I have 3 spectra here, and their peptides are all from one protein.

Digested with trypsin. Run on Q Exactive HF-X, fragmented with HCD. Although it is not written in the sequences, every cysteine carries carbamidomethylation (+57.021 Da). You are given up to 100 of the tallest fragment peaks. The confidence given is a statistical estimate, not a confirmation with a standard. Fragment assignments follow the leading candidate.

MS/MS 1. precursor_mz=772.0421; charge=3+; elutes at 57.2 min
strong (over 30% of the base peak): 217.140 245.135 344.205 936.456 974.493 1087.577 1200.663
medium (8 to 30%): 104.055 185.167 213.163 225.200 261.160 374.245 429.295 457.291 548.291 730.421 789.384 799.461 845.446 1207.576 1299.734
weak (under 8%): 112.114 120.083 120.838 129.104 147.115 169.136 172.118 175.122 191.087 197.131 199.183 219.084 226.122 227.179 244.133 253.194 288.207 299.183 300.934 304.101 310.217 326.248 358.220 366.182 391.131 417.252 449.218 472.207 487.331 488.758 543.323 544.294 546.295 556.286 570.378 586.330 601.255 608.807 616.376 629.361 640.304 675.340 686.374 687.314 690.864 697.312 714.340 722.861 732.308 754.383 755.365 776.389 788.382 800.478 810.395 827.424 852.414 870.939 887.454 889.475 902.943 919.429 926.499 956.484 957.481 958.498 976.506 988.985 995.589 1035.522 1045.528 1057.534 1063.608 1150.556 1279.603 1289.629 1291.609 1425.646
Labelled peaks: 175.122 -> y1+ +R, 288.207 -> y2+ +I, 417.252 -> y3+ +E, 546.295 -> y4+ +E, 675.340 -> y5+ +E, 789.384 -> y6+ +N, 936.456 -> y7+ +F, 1035.522 -> y8+ +V, 1150.556 -> y9+ +D, 1207.576 -> y10+ +G, 1425.646 -> y12+ +SM, 197.131 -> b2+ +VP, 449.218 -> b4+ +HD, 548.291 -> b5+ +V, 776.389 -> b7+ +PM, 889.475 -> b8+ +L, 976.506 -> b9+ +S, 488.758 -> b9++, 1279.603 -> b12+ +MGD, 640.304 -> b12++, 919.429 -> y7-NH3+, 958.498 -> b9-H2O+, 169.136 -> a2+, 304.101 -> int(MGD), 391.131 -> int(SMGD), 104.055 -> M immonium, 120.083 -> F immonium
Interpretation: VPHDVPMLSMGDVFNEEEIR
Certainty: confident
Probable second peptide in the scan: MLVIIEDNELLNK [z=2] - 147.115 -> y1+, 245.135 -> b2+, 261.160 -> y2+, 344.205 -> b3+, 374.245 -> y3+, 457.291 -> b4+, 487.331 -> y4+, 570.378 -> b5+, 616.376 -> y5+, 730.421 -> y6+, 845.446 -> y7+, 974.493 -> y8+, 1057.534 -> b9+, 1087.577 -> y9+, 1200.663 -> y10+, 1299.734 -> y11+

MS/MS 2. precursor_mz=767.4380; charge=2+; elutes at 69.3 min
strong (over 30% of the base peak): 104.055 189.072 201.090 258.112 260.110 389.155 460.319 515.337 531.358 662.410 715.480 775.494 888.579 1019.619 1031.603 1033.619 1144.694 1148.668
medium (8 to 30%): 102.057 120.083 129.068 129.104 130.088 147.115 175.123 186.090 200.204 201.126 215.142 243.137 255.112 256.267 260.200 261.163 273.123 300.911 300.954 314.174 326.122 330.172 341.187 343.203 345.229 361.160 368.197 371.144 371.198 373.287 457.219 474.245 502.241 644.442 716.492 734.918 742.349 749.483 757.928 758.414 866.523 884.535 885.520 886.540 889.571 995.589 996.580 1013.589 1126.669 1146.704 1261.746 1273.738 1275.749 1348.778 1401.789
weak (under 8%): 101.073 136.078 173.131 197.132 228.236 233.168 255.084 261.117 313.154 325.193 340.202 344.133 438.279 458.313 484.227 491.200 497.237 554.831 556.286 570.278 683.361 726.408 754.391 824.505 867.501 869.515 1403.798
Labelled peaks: 175.123 -> y1+ +R, 345.229 -> y3+ +GI, 458.313 -> y4+ +L, 515.337 -> y5+ +G, 662.410 -> y6+ +F, 775.494 -> y7+ +L, 888.579 -> y8+ +L, 1019.619 -> y9+ +M, 1148.668 -> y10+ +E, 1261.746 -> y11+ +L, 1348.778 -> y12+ +S, 186.090 -> b2+ +AN, 273.123 -> b3+ +S, 255.112 -> b3-H2O+, 368.197 -> b4-H2O+, 497.237 -> b5-H2O+, 742.349 -> b7-NH3+, 330.172 -> int(SLE), 102.057 -> E immonium, 104.055 -> M immonium, 120.083 -> F immonium
Interpretation: ANSLEMLLFGLGIR
Certainty: confident

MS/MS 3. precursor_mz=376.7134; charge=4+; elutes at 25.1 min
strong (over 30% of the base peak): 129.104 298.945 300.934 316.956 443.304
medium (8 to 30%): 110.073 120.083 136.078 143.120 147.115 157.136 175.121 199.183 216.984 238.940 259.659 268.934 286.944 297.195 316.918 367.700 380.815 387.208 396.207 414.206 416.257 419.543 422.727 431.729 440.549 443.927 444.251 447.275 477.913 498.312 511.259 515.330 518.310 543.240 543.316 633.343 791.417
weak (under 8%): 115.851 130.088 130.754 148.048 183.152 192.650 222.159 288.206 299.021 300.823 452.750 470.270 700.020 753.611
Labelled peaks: 175.121 -> y1+ +R, 130.754 -> y3+++ +SK, 447.275 -> y4+ +G, 518.310 -> y5+ +A, 259.659 -> y5++, 633.343 -> y6+ +D, 367.700 -> y7++ +T, 791.417 -> y8+ +G, 396.207 -> y8++, 431.729 -> y9++ +A, 444.251 -> b4+, 543.316 -> b5+ +V, 387.208 -> y8-H2O++, 422.727 -> y9-H2O++, 416.257 -> a4+
Interpretation: KTDVVVAGTDAGSKR
Certainty: confident

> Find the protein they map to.
DNA ligase (ligA, A0A1D2LXL3, Brochothrix thermosphacta).

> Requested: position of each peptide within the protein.
VPHDVPMLSMGDVFNEEEIR (70-89), ANSLEMLLFGLGIR (496-509), KTDVVVAGTDAGSKR (628-642).

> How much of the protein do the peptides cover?
49/670 residues (7%).